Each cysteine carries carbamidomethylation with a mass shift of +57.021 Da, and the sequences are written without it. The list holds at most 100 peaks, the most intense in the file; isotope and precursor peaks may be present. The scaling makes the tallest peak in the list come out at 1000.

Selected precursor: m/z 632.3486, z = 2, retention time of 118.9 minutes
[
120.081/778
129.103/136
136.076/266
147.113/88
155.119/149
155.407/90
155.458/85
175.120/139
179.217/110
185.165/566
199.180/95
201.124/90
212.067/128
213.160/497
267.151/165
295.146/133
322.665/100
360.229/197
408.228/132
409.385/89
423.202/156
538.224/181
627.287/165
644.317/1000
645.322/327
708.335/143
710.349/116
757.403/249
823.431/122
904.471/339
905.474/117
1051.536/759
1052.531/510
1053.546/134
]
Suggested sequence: VIFFLPWEGR
Match confidence: 99%
Other candidates: none
PTMs: none
Formula: C64H90N14O13
Calculated monoisotopic mass: 1262.6812 Da
Precursor mass error: +1.2 ppm
Share of listed intensity explained: 74%
Backbone bonds with an ion: 5 of 9
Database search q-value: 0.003
Order not fixed by the main ion series: V1-I2, P6-G9
Fragment assignments:
120.081  immonium F
175.120  y1
185.165  a2
213.160  b2
267.151  internal FF-28
295.146  internal FF
322.665  y5^2+
360.229  b3
408.228  internal IFF
627.287  y5-17
644.317  y5
645.322  y5 13C
757.403  y6
904.471  y7
905.474  y7 13C
1051.536  y8
1052.531  y8 13C

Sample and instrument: enzyme=trypsin. Mass spectrometer used: Q Exactive HF.